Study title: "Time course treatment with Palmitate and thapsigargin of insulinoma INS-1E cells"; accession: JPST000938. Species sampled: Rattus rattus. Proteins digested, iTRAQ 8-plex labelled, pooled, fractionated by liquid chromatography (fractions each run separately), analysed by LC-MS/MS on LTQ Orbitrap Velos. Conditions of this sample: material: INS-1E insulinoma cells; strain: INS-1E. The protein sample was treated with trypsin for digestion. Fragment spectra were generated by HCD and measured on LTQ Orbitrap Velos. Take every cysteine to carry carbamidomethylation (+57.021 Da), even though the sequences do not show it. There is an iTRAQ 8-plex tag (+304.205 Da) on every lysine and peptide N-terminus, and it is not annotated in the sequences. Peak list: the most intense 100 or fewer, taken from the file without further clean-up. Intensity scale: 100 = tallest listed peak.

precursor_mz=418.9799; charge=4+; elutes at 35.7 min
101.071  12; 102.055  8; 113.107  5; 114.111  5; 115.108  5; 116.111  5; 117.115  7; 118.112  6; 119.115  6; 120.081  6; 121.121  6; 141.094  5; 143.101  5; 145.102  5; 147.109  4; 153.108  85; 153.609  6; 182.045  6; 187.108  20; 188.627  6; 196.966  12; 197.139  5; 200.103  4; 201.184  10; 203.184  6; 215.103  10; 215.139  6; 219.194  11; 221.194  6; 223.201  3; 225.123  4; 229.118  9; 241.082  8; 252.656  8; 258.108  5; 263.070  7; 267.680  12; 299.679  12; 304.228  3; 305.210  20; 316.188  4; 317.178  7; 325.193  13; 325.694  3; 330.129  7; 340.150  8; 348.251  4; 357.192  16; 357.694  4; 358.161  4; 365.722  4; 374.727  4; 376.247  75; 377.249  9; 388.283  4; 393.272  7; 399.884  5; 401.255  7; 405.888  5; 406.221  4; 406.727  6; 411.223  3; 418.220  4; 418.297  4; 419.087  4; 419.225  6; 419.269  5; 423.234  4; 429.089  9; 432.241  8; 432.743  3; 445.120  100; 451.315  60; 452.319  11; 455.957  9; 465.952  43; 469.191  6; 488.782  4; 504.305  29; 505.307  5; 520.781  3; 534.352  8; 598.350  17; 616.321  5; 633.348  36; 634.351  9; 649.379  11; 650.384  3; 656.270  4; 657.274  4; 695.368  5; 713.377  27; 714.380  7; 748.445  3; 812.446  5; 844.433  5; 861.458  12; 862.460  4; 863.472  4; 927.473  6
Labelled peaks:
Q immonium 101.071
E immonium 102.055
reporter 113.107
reporter 114.111
reporter 115.108
reporter 116.111
reporter 117.115
reporter 118.112
reporter 119.115
reporter 121.121
y2-CH4SO^2 267.680
y2^2 299.679
tag ion 305.210
y3-CH4SO^2 325.193
y3-CH4SO^2 M+1 325.694
internal-DVD 330.129
internal-ELD-H2O 340.150
a1 348.251
y3^2 357.192
y3^2 M+1 357.694
internal-ELD 358.161
y4-CH4SO^2 374.727
b1 376.247
b1 M+1 377.249
y4^2 406.727
y1 451.315
y1 M+1 452.319
y6-CH4SO^2 488.782
b2 504.305
b2 M+1 505.307
y6^2 520.781
y2-CH4SO 534.352
y2 598.350
b3-NH3 616.321
b3 633.348
b3 M+1 634.351
y3-CH4SO 649.379
y3-CH4SO M+1 650.384
y3-H2O 695.368
y3 713.377
y3 M+1 714.380
y4-CH4SO 748.445
y4 812.446
b5-NH3 844.433
b5 861.458
b5 M+1 862.460
y5-CH4SO 863.472
y5 927.473
Matches: {"AQELDVDM[Oxidation]K": 0.99}
Elemental formula: C57[13C]14H121N17[15N]2O24S
Calculated mass: 1671.8963 Da
Error: -3.5 ppm
Share of listed intensity explained: 51%
Bonds covered: 8 of 8
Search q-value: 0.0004
Protein: NADH dehydrogenase [ubiquinone] iron-sulfur protein 8, mitochondrial (Ndufs8, A0A8I6AL00)
Measured neutral mass: 1671.890 Da
Residues whose order the peaks leave open: none